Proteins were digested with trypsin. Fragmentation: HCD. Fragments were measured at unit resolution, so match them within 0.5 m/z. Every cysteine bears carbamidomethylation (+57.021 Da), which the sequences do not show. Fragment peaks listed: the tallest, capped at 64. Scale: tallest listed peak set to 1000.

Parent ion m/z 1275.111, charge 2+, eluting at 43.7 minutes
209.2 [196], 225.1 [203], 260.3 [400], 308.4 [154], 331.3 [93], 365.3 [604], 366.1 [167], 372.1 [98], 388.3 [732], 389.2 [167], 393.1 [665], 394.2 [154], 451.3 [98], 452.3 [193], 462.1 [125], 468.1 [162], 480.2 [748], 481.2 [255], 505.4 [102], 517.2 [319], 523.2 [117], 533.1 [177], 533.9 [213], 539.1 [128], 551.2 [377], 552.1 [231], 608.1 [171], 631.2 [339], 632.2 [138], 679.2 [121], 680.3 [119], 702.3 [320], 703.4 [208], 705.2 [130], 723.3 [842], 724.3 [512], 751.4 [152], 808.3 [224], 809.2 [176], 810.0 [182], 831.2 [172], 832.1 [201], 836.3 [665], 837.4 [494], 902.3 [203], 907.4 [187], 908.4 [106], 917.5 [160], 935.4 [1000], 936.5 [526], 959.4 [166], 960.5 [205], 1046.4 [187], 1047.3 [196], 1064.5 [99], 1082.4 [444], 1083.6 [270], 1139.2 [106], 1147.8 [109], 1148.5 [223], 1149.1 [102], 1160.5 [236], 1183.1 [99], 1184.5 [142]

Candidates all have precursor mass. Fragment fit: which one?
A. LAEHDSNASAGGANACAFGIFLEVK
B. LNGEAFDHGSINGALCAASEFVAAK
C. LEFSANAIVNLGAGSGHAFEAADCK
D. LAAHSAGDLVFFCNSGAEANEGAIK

D fits best. Number of matched b and y ions: 2 for A, 6 for B, 2 for C and 22 for D.

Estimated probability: 99%
Marked peaks:
b10: 935.4
b8: 723.3
b5: 480.2
y4: 388.3
b4: 393.1
b9: 836.3
b10 isotope: 936.5
b8 isotope: 724.3
b11: 1082.4
y2: 260.3
b6: 551.2
y6: 631.2
y7: 702.3
y5: 517.2
b5 isotope: 481.2
y12: 1160.5
a9 or y15++: 808.3
y9: 902.3
a5: 452.3
y11: 1046.4
a10: 907.4
b6-H2O: 533.1
y8: 831.2
b7: 608.1
y4 isotope: 389.2
y10: 959.4
b10-H2O: 917.5
b4 isotope: 394.2
y6 isotope: 632.2
b8-H2O: 705.2
b5-H2O: 462.1
a6: 523.2
y22++: 1147.8
b11-H2O: 1064.5
y23++: 1183.1
y3: 331.3